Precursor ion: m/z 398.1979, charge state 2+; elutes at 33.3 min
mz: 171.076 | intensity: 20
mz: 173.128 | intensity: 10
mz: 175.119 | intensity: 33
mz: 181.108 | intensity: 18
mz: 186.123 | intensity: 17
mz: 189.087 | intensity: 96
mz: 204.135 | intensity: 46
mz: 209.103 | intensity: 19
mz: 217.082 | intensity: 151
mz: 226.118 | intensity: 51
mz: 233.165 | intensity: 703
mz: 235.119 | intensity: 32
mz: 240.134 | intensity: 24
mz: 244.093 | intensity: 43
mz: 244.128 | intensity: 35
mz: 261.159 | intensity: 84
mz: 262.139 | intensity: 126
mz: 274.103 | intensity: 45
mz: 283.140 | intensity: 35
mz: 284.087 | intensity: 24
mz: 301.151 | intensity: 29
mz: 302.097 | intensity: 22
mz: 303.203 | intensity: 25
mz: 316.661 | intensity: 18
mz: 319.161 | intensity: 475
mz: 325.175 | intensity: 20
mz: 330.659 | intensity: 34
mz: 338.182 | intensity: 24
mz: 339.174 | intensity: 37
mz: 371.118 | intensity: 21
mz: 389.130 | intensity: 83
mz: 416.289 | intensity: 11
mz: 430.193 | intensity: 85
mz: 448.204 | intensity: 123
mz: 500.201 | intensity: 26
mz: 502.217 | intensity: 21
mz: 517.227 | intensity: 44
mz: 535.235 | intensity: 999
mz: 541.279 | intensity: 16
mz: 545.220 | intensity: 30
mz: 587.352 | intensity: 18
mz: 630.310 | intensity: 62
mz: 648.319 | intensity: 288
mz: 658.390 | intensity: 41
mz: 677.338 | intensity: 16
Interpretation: FLSEGDK
Certainty: 0.99
Competing matches: none in contention
Formula: C35H54N8O13
Theoretical neutral mass: 794.3810 Da
Precursor mass error: +0.3 ppm
Share of listed intensity explained: 83%
Bonds covered: 5 of 6
Taxon: Pseudomonas aeruginosa
Precursor neutral mass: 794.381 Da
Explained peaks: int SE-CO at 189.09, int SE at 217.08, a2 at 233.17, y2-H2O at 244.13, b2 at 261.16, y2 at 262.14, int SEG at 274.10, int EGD-H2O at 284.09, y3-H2O at 301.15, int EGD at 302.10, y3 at 319.16, int SEGD at 389.13, y4-H2O at 430.19, y4 at 448.20, y5-H2O at 517.23, y5 at 535.24, y6-H2O at 630.31, y6 at 648.32

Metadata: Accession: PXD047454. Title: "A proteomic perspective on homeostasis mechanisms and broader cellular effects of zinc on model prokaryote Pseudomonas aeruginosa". The sample under study is from Pseudomonas aeruginosa PAO1. Recorded for this sample: material: cells; medium: M9 minimal medium; time: 16 h (mid-log phase). The proteins underwent trypsin digestion. The mass spectrometer used for acquisition was Q Exactive.